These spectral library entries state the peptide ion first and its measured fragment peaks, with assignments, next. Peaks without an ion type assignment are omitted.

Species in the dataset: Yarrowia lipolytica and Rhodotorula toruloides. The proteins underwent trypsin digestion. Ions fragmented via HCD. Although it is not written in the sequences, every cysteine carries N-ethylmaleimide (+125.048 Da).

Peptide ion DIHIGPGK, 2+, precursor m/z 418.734
110.070: 96% [imm. H]
129.101: 44% [y1-H2O]
130.085: 23% [y1-NH3]
147.112: 38% [y1]
201.122: 65% [a2]
301.188: 13% [y3]
304.678: 100% [y6^2]
358.207: 58% [y4]
361.219: 15% [y7^2]
366.176: 51% [b3]
471.291: 59% [y5]
536.279: 18% [b5]
608.353: 42% [y6]
ID confidence: 0.99

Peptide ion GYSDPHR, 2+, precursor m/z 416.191
110.070: 4% [imm. H]
136.075: 42% [imm. Y]
175.118: 19% [y1]
193.096: 94% [a2]
221.090: 12% [b2]
387.682: 6% [y6^2]
392.205: 7% [y3-NH3]
409.230: 100% [y3]
524.255: 7% [y4]
611.289: 51% [y5]
ID confidence: 0.99

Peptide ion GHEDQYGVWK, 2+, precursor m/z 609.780
110.071: 11% [imm. H]
129.101: 25% [y1-H2O]
130.086: 16% [y1-NH3]
136.074: 41% [imm. Y]
147.111: 28% [y1]
159.090: 42% [imm. W]
167.091: 25% [a2]
195.086: 100% [b2]
306.121: 15% [b3-H2O]
324.131: 17% [b3]
333.190: 41% [y2]
439.161: 11% [b4]
489.282: 16% [y4]
567.212: 18% [b5]
581.269: 23% [y9^2]
787.301: 19% [b7]
895.430: 30% [y7]
1024.472: 73% [y8]
ID confidence: 0.99